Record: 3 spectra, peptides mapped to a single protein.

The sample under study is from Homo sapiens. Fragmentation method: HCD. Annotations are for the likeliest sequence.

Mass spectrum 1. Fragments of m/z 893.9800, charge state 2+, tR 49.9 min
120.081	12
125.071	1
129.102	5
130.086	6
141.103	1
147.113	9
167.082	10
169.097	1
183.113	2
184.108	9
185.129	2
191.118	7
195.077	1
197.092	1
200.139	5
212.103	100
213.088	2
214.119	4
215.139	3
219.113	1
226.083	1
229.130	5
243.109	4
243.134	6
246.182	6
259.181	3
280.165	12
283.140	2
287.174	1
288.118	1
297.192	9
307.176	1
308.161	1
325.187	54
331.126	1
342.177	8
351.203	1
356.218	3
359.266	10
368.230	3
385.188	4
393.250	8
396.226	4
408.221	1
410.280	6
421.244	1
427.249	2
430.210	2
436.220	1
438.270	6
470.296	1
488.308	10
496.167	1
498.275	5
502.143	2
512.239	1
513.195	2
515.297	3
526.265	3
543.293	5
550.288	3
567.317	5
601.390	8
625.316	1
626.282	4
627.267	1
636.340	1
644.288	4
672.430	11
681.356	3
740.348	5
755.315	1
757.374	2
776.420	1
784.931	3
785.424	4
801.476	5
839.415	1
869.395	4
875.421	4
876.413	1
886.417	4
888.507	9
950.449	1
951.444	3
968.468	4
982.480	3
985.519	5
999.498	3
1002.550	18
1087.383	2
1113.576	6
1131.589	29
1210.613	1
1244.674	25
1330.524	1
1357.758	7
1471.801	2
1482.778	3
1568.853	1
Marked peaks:
  325.187 internal PNI
  1131.589 y10
  1244.674 y11
  1002.550 y9
  120.081 imm(F)
  672.430 y6
  488.308 y4
  359.266 y3
  147.113 y1
  888.507 y8
  601.390 y5
  1357.758 y12
  191.118 a2
  130.086 y1-NH3
  246.182 y2
  438.270 internal PNIL
  1113.576 y10-H2O
  129.102 y1-H2O
  801.476 y7
  985.519 y9-NH3
  567.317 internal PNILE
  543.293 b5
  785.424 b7
  396.226 internal APNI
  526.265 b5-NH3
  356.218 internal ILE
  784.931 y14^2+
  515.297 a5
  681.356 internal PNILEN
  1471.801 y13
  283.140 internal APN
  430.210 b4
  288.118 internal SEA
  470.296 y4-H2O
  331.126 internal ENS
  219.113 b2
  776.420 y14-NH3^2+
  1568.853 y14
Putative IDs:
1. FAPNILENSEALELVK | 0.99

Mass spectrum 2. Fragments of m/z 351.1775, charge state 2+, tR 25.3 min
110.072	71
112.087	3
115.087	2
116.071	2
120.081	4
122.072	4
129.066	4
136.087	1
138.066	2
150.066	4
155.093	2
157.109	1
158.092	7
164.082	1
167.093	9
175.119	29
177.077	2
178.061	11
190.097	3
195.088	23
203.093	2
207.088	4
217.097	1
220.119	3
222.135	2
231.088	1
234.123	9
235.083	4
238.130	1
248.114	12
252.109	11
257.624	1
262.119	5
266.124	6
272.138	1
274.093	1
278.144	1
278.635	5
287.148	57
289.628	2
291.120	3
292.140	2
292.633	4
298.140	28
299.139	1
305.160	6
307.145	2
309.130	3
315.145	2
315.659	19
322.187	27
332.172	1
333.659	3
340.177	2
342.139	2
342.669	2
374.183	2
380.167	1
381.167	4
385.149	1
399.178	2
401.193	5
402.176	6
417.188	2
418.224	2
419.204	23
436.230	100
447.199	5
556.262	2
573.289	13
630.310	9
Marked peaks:
  436.230 y3
  110.072 imm(H)
  287.148 y4^2+
  175.119 y1
  322.187 y2
  419.204 y3-NH3
  195.088 internal GH
  315.659 y5^2+
  573.289 y4
  248.114 b3-H2O
  252.109 internal HN
  234.123 internal NF-CO
  167.093 internal GH-CO
  630.310 y5
  158.092 y1-NH3
  266.124 b3
  305.160 y2-NH3
  262.119 internal NF
  278.635 y4-NH3^2+
  120.081 imm(F)
  129.066 b2
  112.087 imm(R-NH3)
  309.130 internal GHN
  307.145 y5-NH3^2+
  556.262 y4-NH3
  399.178 internal HNF
  380.167 b4
  238.130 a3
  157.109 y1-H2O
Putative IDs:
1. AGHNFR | 0.98

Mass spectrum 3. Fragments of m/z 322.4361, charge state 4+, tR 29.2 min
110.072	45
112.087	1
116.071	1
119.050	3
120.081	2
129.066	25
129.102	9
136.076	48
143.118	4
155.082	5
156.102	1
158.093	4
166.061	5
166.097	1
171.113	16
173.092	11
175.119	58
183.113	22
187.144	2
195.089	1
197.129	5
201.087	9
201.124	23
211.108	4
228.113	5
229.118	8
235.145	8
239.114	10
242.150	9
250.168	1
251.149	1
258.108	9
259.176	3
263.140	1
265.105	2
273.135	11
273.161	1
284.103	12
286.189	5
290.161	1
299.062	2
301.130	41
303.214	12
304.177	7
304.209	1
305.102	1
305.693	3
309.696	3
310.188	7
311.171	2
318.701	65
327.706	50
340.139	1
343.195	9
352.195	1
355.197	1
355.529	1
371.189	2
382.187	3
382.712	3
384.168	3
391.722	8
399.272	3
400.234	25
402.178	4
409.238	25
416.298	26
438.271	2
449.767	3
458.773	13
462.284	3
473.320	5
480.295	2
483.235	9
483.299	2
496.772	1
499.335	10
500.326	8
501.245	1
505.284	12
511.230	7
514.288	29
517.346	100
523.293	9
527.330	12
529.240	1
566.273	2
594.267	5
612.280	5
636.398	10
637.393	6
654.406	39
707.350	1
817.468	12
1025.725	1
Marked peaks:
  517.346 y5
  318.701 y6-H2O^2+
  327.706 y6^2+
  136.076 imm(Y)
  110.072 imm(H)
  654.406 y6
  514.288 y9-H2O^2+
  416.298 y4
  409.238 y7^2+
  400.234 y7-H2O^2+
  171.113 b2
  458.773 y8^2+
  817.468 y7
  499.335 y5-H2O
  636.398 y6-H2O
  242.150 b3
  523.293 y9^2+
  143.118 a2
  449.767 y8-H2O^2+
  259.176 y5^2+
  399.272 y4-NH3
  371.189 b4
  273.161 y7^3+
  250.168 y5-H2O^2+
Putative IDs:
1. LGAEVYHTLKGV | 0.90

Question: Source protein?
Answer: Gamma-enolase (ENO2, P09104).

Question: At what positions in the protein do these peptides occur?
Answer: LGAEVYHTLKGV (184-195), FAPNILENSEALELVK (213-228), AGHNFR (424-429).

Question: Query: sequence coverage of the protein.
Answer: 8% coverage, from 34 of 434 residues.